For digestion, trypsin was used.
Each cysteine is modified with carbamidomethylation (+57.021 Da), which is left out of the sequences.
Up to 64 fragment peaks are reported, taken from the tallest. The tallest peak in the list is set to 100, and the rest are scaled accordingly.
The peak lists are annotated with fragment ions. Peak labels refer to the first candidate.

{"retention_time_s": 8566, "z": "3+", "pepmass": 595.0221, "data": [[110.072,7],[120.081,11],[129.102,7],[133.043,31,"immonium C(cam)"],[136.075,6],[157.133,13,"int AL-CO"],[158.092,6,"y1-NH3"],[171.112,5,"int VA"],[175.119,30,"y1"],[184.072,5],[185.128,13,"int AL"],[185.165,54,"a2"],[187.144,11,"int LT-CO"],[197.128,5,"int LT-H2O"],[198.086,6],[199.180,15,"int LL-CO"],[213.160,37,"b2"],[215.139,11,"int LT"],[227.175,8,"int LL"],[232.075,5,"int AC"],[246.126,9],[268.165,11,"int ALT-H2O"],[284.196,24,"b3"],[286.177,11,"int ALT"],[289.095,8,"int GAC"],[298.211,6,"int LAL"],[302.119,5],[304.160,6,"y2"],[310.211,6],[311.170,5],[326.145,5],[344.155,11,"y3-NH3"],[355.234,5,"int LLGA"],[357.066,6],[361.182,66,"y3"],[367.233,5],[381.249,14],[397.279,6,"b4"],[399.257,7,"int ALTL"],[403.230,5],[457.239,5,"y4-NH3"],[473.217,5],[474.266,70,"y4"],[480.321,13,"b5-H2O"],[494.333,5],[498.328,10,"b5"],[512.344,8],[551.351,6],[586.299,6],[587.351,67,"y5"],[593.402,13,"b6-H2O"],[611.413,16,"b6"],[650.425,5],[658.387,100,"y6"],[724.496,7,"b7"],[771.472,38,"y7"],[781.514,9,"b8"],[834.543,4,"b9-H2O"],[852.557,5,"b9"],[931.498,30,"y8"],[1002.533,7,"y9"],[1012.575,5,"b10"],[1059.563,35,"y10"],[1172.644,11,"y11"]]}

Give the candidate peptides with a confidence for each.
LVALTLLGACLALIGER, 0.99